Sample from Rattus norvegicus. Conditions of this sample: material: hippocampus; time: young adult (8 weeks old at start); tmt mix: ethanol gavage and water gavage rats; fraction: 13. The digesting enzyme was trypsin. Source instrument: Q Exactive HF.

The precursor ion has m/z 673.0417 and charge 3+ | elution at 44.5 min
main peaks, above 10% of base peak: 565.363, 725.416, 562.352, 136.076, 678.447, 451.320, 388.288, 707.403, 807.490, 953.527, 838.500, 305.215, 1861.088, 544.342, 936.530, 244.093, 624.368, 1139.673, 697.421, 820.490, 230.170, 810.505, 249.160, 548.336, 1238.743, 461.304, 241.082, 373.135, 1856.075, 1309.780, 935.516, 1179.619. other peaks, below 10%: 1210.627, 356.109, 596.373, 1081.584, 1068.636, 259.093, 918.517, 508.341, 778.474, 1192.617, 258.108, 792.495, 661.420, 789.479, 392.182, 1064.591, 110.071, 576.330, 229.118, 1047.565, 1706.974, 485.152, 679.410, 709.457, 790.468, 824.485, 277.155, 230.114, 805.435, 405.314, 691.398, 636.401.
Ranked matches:
1. EK[TMTpro]YIDQEELNK[TMTpro] 0.99
Chemical formula: C77[13C]14H147N17[15N]4O29 | Theoretical neutral mass: 2016.1025 Da | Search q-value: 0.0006 | Residues whose order the peaks leave open: E1-K2
Ions assigned: 451.320: y1 +K[TMTpro], 565.363: y2 +N, 678.447: y3 +L, 807.490: y4 +E, 936.530: y5 +E, 1064.591: y6 +Q, 1179.619: y7 +D, 562.352: b2 +EK[TMTpro], 725.416: b3 +Y, 838.500: b4 +I, 953.527: b5 +D, 1081.584: b6 +Q, 1210.627: b7 +E, 548.336: y2-NH3, 661.420: y3-NH3, 789.479: y4-H2O, 790.468: y4-NH3, 918.517: y5-H2O, 1047.565: y6-NH3, 544.342: b2-H2O, 707.403: b3-H2O, 820.490: b4-H2O, 935.516: b5-H2O, 1192.617: b7-H2O, 697.421: a3, 810.505: a4, 229.118: ID internal, 230.114: QE-CO internal, 241.082: EE-H2O internal, 244.093: DQ internal, 249.160: YI-CO internal, 258.108: QE internal, 259.093: EE internal, 277.155: YI internal, 373.135: DQE internal, 392.182: YID internal, 596.373: K[TMTpro]Y internal, 709.457: K[TMTpro]YI internal, 824.485: K[TMTpro]YID internal, 136.076: imm. Y, 305.215: intact tag